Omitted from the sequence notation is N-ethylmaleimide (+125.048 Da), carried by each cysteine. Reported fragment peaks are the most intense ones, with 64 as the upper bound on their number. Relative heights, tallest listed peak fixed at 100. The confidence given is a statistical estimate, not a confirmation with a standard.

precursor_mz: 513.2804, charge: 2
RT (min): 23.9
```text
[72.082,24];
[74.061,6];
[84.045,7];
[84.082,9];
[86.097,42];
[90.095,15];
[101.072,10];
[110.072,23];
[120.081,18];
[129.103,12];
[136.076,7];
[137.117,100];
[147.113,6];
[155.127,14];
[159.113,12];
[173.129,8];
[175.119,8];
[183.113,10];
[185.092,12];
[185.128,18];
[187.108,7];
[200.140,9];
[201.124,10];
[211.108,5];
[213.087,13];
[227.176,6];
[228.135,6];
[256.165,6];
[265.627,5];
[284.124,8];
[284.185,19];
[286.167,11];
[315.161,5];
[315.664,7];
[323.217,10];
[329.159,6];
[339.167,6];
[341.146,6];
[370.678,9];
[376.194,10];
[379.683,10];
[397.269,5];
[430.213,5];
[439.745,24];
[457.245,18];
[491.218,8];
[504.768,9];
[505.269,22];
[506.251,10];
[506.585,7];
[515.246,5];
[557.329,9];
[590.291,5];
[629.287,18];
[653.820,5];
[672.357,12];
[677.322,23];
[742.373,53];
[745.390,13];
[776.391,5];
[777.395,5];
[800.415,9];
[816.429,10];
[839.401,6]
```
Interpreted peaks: {"74.061": "Imm-T", "86.097": "Imm-L/I", "120.081": "Imm-F", "185.128": "y1", "284.185": "b2", "397.269": "b3", "439.745": "y7²⁺", "504.768": "prec-NH3²⁺", "515.246": "y4", "629.287": "y5", "742.373": "y6"}
Rank 1: FK(+8.01)LNNTDR(+10.01)
Estimated confidence: very strong
Alternative assignments: none
PTMs: a heavy SILAC label on K2 and a heavy SILAC label on R8
Molecular formula: C31[13C]12H70N8[15N]6O14
Backbone bonds with an ion: 5 of 7
Precursor neutral mass: 1024.546 Da

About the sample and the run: Taxon: Drosophila melanogaster. Recorded for this sample: strain: S2R+; material: cells; silac mix: Hakai knockdown (heavy) vs lacZ control knockdown (light), forward. Cleavage enzyme: trypsin. Fragmentation by HCD; spectra measured on Q Exactive Plus.